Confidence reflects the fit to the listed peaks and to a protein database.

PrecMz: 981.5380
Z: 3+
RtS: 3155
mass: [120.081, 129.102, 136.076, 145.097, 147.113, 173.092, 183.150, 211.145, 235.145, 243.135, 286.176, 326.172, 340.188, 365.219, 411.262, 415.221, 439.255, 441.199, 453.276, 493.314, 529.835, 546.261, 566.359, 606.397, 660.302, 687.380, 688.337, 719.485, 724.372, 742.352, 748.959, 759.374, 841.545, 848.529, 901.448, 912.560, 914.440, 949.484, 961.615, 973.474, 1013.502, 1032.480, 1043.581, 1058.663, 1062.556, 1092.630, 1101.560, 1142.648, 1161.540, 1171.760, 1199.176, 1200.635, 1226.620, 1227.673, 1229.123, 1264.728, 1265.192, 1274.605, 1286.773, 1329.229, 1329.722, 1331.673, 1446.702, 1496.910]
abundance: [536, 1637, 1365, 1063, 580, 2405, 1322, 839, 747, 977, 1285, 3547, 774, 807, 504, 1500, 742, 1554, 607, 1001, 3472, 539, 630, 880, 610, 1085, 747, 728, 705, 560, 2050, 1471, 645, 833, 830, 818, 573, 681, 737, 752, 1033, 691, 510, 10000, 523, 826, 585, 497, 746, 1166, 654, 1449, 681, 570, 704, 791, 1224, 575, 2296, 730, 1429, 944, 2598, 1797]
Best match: TAIEMNVVDKVMDPIDIPLEIIKFAK 50% / TAIEMNVVDKVMDPLDIPLEIIKFAK 50%
The I/L forms fit the peaks equally well.
Measured neutral mass: 2941.592 Da
Fragment annotation, assuming the first: y1 at 147.113 | y3 at 365.219 | y4 at 493.314 | y5 at 606.397 | y6 at 719.485 | y7 at 848.529 | y8 at 961.615 | y9 at 1058.663 | y9^2 at 529.835 | y10 at 1171.760 | y11 at 1286.773 | y13 at 1496.910 | y13^2 at 748.959 | y19^2 at 1092.630 | y21^2 at 1199.176 | y23^2 at 1329.229 | b2 at 173.092 | b3 at 286.176 | b4 at 415.221 | b5 at 546.261 | b6 at 660.302 | b7 at 759.374 | b9 at 973.474 | b10 at 1101.560 | b11 at 1200.635 | b12 at 1331.673 | b13 at 1446.702 | y1-H2O at 129.102 | b7-NH3 at 742.352 | a2 at 145.097 | int. PI-CO at 183.150 | int. PI at 211.145 | int. IE at 243.135 | int. DPI at 326.172 | int. PLE at 340.188 | int. PIDI at 439.255 | int. DPID at 441.199 | int. PLEII at 566.359 | F immonium at 120.081 | y23^2 isotope at 1329.722

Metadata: Organisms in this study: Nitratidesulfovibrio vulgaris str. Hildenborough and Methanococcus maripaludis S2. The sample: treatment: monoculture; material: whole cells; medium: CCMA medium, anaerobic, 37 °C; time: stationary phase. The peptides result from digestion with trypsin. Acquisition details: instrument Orbitrap Exploris 480, fragmentation HCD.